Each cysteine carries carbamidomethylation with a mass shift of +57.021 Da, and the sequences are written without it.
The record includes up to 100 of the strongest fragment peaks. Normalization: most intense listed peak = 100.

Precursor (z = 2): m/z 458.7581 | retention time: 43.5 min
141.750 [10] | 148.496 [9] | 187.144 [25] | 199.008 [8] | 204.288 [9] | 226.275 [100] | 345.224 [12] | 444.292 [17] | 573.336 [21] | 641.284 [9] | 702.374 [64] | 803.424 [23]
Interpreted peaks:
- y3, 345.224
- y4, 444.292
- y5, 573.336
- y6, 702.374
- y7, 803.424
- a2, 187.144
Rank 1: LTEEVGLR 99%
Modifications: none; Chemical formula: C39H69N11O14; Calculated monoisotopic mass: 915.5025 Da; Error: -1.0 ppm; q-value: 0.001; Protein's organism: Chlamydomonas reinhardtii

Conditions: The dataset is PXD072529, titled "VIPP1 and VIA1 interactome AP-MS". Organisms in this study: Synechocystis sp. PCC 6803 and Chlamydomonas reinhardtii. The sample: extract: co-immunoprecipitation eluate, in-gel trypsin digest. The protease here was trypsin. Fragmentation by HCD.